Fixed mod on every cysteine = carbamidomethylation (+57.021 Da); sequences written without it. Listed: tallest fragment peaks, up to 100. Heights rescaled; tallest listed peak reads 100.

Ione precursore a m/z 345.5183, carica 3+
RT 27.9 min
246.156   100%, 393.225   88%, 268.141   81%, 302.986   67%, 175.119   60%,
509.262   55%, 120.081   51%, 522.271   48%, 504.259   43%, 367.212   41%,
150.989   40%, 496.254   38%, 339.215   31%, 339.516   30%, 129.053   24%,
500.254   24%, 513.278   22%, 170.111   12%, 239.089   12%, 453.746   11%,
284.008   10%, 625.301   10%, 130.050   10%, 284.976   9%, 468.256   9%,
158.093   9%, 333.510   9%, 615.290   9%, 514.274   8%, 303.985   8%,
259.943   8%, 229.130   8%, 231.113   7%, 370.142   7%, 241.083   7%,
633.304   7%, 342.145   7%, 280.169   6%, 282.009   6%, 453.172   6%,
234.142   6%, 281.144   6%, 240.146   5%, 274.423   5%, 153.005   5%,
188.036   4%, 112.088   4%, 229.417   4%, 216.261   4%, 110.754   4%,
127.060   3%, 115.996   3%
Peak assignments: 112.088: immonium R-NH3, 120.081: immonium F, 158.093: y1-NH3, 175.119: y1, 229.130: y2-NH3, 246.156: y2, 268.141: b2-NH3, 339.516: precursor-H2O+++, 367.212: b3-NH3, 393.225: y3, 453.746: y7++, 496.254: b4-NH3, 504.259: y4-H2O, 513.278: b4, 522.271: y4, 625.301: b5-NH3, 633.304: y5-H2O
Putative peptide: QRVEQ[Deamidated]FAR
Posterior probability: 0.99
Also possible: none
Mods: deamidation on Q5
Formula: C44H71N15O14
Precursor error: +2.5 ppm
Explained intensity: 60%
From protein: Serine hydroxymethyltransferase, mitochondrial (SHMT2, P34897)
Protein positions: 487-494
Neutral mass: 1033.533 Da
Residues whose order the peaks leave open: R2-E4

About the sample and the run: Sample organism: Homo sapiens. Protease for the digest: trypsin. Peptides were fragmented with HCD.